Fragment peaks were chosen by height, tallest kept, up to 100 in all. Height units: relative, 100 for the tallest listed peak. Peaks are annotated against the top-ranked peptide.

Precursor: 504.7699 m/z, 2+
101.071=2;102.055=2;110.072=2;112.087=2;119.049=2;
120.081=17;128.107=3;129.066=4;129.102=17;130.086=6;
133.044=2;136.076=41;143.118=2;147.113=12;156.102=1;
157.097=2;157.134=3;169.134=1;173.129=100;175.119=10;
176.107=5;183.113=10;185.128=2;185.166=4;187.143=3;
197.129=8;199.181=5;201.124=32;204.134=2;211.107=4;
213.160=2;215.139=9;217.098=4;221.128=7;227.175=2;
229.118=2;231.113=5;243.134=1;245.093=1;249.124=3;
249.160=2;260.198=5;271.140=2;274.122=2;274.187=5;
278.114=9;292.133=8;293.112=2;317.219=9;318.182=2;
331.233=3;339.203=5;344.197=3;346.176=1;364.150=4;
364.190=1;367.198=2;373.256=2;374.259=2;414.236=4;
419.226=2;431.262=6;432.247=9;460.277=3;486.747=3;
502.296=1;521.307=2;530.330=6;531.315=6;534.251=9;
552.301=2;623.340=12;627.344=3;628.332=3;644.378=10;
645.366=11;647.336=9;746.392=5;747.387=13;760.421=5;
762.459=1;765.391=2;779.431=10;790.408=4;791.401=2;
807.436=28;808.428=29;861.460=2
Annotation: 129.102 (y1-18), 130.086 (y1-17), 136.076 (imm Y), 147.113 (y1), 173.129 (a2), 183.113 (b2-18), 201.124 (b2), 260.198 (y2), 278.114 (int YN), 317.219 (y3), 346.176 (b3-18), 364.190 (b3), 414.236 (y4-18), 432.247 (y4), 531.315 (y5), 628.332 (y6-17), 645.366 (y6), 791.401 (y7-17), 808.428 (y7)
Putative peptide: SLYNVN(deam)GLK
Confidence in the match: good, 85%
Alternative assignments: SLYN(deam)VNGLK [speculative, 10%]
The site of the modification is ambiguous.
Modifications: deamidation on N6
Formula: C45H73N11O15
Mass error: -3.5 ppm
Matched intensity: 50%
Precursor neutral mass: 1007.525 Da
Order taken from the database: S1-L2

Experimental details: Source species: Homo sapiens. Sample details: method: Q Exactive, LC-MS/MS. The sample was digested using trypsin. These are HCD spectra.